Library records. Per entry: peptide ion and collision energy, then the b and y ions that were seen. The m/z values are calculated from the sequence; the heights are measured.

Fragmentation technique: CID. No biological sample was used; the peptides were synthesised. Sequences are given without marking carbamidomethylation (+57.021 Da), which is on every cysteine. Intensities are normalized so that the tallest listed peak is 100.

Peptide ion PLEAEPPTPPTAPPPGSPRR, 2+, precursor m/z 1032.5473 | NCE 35
{411.224, 2} [b4]; {515.305, 2} [y4];
{540.266, 2} [b5]; {615.341, 6} [y12(2+)];
{637.319, 2} [b6]; {665.865, 2} [y13(2+)];
{762.918, 100} [y15(2+)]; {827.439, 1} [y16(2+)];
{835.420, 5} [b8]; {863.485, 21} [y8];
{927.479, 3} [y18(2+)]; {932.472, 1} [b9];
{934.522, 4} [y9]; {984.021, 5} [y19(2+)];
{1130.573, 1} [b11]; {1201.610, 4} [b12];
{1229.675, 5} [y12]; {1427.775, 2} [y14];
{1524.828, 3} [y15]; {1889.976, 2} [b19]

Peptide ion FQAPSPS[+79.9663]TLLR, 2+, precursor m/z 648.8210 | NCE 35
{276.134, 64} [b2]; {288.203, 4} [y2];
{347.171, 54} [b3]; {401.287, 10} [y3];
{427.213, 10} [y7(2+)]; {444.224, 2} [b4];
{475.739, 28} [y8(2+)]; {502.335, 48} [y4];
{511.258, 36} [y9(2+)]; {531.256, 12} [b5];
{575.287, 11} [y10(2+)]; {628.309, 10} [b6];
{669.333, 7} [y5]; {766.386, 17} [y6];
{795.307, 1} [b7]; {853.418, 19} [y7];
{896.355, 4} [b8]; {950.471, 100} [y8];
{1009.439, 2} [b9]; {1021.508, 54} [y9];
{1122.523, 5} [b10]; {1149.566, 6} [y10]

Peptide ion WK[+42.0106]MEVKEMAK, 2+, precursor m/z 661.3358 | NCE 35
{218.150, 3} [y2]; {349.190, 8} [y3];
{357.192, 29} [b2]; {422.723, 1} [b6(2+)];
{478.233, 9} [y4]; {483.243, 2} [y8(2+)];
{488.233, 10} [b3]; {568.296, 16} [y9(2+)];
{588.283, 5} [b9(2+)]; {606.328, 12} [y5];
{617.275, 8} [b4]; {705.396, 11} [y6];
{716.344, 6} [b5]; {834.439, 21} [y7];
{844.439, 2} [b6]; {965.479, 100} [y8];
{973.481, 8} [b7]; {1104.522, 7} [b8];
{1135.585, 5} [y9]; {1175.559, 13} [b9]

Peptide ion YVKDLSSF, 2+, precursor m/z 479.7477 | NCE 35
{166.086, 20} [y1]; {253.118, 14} [y2];
{253.634, 2} [b4(2+)]; {263.139, 32} [b2];
{340.150, 6} [y3]; {391.234, 2} [b3];
{397.208, 8} [b7(2+)]; {398.216, 3} [y7(2+)];
{453.234, 2} [y4]; {506.261, 2} [b4];
{568.261, 2} [y5]; {619.345, 12} [b5];
{696.356, 100} [y6]; {706.377, 15} [b6];
{793.409, 28} [b7]; {795.425, 4} [y7]